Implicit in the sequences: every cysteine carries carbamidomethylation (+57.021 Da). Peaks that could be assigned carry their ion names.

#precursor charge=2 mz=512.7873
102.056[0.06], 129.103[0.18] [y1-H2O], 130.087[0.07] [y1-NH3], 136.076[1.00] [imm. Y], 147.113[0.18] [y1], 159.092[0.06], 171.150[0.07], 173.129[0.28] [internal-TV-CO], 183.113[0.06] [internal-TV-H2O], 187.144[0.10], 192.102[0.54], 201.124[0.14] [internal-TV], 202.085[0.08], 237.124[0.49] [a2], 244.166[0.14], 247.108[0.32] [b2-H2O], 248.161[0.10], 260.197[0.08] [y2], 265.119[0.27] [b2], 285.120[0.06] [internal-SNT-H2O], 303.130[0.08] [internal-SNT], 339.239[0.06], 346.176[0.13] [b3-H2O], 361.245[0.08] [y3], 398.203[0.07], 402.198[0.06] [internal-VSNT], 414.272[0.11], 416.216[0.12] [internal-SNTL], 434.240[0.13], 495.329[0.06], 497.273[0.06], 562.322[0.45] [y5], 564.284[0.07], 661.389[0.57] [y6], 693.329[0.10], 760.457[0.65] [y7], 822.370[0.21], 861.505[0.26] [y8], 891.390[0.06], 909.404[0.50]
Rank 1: YTVVSNTLK, secure, 99%
Theoretical neutral mass: 1023.5601 Da
Precursor mass error: -0.0 ppm
Intensity explained: 68%
Bond coverage: 7 of 8
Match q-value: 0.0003
Measured neutral mass: 1023.560 Da
Residues whose order the peaks leave open: S5-N6

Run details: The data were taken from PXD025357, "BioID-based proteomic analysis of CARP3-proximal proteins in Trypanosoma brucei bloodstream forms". The specimen is from Trypanosoma brucei. Sample conditions: material: cells; time: bloodstream form. Peptides were generated by digestion with trypsin. Mass spectrometer: Q Exactive. Fragments with a clear isotope pattern were recalculated as singly charged ions.